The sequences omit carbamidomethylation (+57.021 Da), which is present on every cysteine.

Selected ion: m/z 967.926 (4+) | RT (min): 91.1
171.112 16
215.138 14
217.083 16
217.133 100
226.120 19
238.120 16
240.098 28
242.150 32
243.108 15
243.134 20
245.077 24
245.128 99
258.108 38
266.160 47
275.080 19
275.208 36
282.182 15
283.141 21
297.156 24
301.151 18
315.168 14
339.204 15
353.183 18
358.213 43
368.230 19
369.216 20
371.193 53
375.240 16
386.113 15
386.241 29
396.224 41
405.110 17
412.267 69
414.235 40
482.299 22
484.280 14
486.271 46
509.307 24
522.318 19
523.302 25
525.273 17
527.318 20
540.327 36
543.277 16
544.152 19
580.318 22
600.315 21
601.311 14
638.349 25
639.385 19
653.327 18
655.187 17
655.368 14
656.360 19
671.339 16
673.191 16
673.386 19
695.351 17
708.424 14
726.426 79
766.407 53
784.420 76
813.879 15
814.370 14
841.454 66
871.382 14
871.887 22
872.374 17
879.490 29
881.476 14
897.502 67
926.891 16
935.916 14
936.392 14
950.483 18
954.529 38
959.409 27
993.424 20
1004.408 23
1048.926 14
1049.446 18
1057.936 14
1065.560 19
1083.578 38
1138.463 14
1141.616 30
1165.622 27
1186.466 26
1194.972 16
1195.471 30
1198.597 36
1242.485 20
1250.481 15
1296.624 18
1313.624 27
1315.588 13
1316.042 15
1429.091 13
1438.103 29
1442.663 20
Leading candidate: LGGSVLEQIPFLQNCEDEDS(ph)DEDDELDSVQHKK, probability 99%
PTMs: phosphorylation on S20
Formula: C158H247N42O67PS
Explained intensity: 73%
Protein: Striatin-4 (Strn4, P58404)
Position in protein: 257-289
Protein's organism: Mus musculus
Observed mass: 3867.675 Da
Fragment ions: 275.208 [y2 +KK], 412.267 [y3 +H], 540.327 [y4 +Q], 639.385 [y5 +V], 726.426 [y6 +S], 841.454 [y7 +D], 954.529 [y8 +L], 1083.578 [y9 +E], 1198.597 [y10 +D], 1313.624 [y11 +D], 1442.663 [y12 +E], 171.112 [b2 +LG], 315.168 [b4 +GS], 414.235 [b5 +V], 527.318 [b6 +L], 656.360 [b7 +E], 784.420 [b8 +Q], 897.502 [b9 +I], 1141.616 [b11 +PF], 522.318 [y4-H2O], 523.302 [y4-NH3], 708.424 [y6-H2O], 1065.560 [y9-H2O], 1296.624 [y11-NH3], 813.879 [y14-H3PO4(2+)], 871.382 [y15-H3PO4(2+)], 935.916 [y16-H3PO4(2+)], 993.424 [y17-H3PO4(2+)], 1057.936 [y18-H3PO4(2+)], 1194.972 [y20-H3PO4(2+)], 297.156 [b4-H2O], 396.224 [b5-H2O], 509.307 [b6-H2O], 638.349 [b7-H2O], 766.407 [b8-H2O], 879.490 [b9-H2O], 386.241 [a5], 215.138 [internal LE-CO], 217.083 [internal ED-CO], 217.133 [internal PF-CO], 240.098 [internal EQ-H2O], 242.150 [internal QI], 243.108 [internal QN], 243.134 [internal LE], 245.077 [internal ED], 245.128 [internal PF], 258.108 [internal EQ], 266.160 [internal HK], 275.080 [internal NC], 301.151 [internal GGSV], 339.204 [internal QIP], 353.183 [internal LEQ-H2O], 358.213 [internal IPF], 371.193 [internal LEQ], 405.110 [internal CED], 484.280 [internal LEQI], 486.271 [internal QIPF], 600.315 [internal PFLQN], 871.887 [y15-H3PO4(2+) isotope], 1195.471 [y20-H3PO4(2+) isotope]

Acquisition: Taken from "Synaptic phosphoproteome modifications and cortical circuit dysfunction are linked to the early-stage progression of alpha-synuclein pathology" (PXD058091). Sample organism: Mus musculus. The peptides come from proteins digested with trypsin. Instrument: Orbitrap Fusion Lumos (fragmentation by HCD).